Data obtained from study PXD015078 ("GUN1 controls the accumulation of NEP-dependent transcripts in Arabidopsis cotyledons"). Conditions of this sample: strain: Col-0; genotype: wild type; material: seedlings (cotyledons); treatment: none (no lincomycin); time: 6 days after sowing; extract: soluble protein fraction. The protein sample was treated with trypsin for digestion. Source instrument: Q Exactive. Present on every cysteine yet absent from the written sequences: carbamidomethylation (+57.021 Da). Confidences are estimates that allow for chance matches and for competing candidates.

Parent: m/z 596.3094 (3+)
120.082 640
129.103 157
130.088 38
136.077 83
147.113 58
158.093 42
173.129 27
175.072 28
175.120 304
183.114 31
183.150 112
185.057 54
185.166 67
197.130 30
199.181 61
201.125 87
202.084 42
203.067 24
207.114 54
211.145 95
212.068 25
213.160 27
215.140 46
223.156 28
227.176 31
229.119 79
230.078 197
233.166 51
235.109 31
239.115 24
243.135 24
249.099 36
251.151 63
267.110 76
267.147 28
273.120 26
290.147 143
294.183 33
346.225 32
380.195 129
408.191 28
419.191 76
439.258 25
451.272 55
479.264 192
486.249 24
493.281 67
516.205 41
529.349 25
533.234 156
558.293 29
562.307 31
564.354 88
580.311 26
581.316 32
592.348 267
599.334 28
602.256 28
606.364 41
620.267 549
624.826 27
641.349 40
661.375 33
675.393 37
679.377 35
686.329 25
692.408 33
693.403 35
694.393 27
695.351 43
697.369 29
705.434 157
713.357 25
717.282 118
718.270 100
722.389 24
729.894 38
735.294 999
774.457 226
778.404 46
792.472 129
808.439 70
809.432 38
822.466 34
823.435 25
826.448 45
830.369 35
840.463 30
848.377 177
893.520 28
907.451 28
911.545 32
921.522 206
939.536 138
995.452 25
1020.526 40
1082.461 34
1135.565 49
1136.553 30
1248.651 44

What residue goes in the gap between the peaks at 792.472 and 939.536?
Gap: 147.064 | Match: phenylalanine (F) | Residue mass: 147.068

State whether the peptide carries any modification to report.
Negative.

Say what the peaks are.
120.082 immonium F
158.093 y1-NH3
173.129 int(LS-CO)
175.072 int(DS-CO)
175.120 y1
183.114 int(LS-H2O)
185.057 int(DS-H2O)
185.166 a2
199.181 int(IL-CO)
201.125 int(LS)
202.084 int(SN)
203.067 int(DS)
207.114 int(SF-CO)
213.160 b2
215.140 int(LE-CO)
223.156 int(HI-CO)
227.176 int(IL)
229.119 int(ID)
235.109 int(SF)
239.115 int(EH-CO)
243.135 int(LE)
249.099 int(EH-H2O)
251.151 int(HI)
267.110 int(EH)
273.120 y2-NH3
290.147 y2
380.195 int(LEH)
419.191 y3
451.272 a4
479.264 b4
493.281 int(LEHI)
516.205 y4-NH3
533.234 y4
564.354 a5
592.348 b5
602.256 y5-H2O
620.267 y5
705.434 b6
717.282 y6-H2O
718.270 y6-NH3
735.294 y6
774.457 b7-H2O
792.472 b7
830.369 y7-H2O
848.377 y7
911.545 a8
921.522 b8-H2O
939.536 b8
995.452 y8

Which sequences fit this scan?
VLEHILSFIDSNEDR (firm)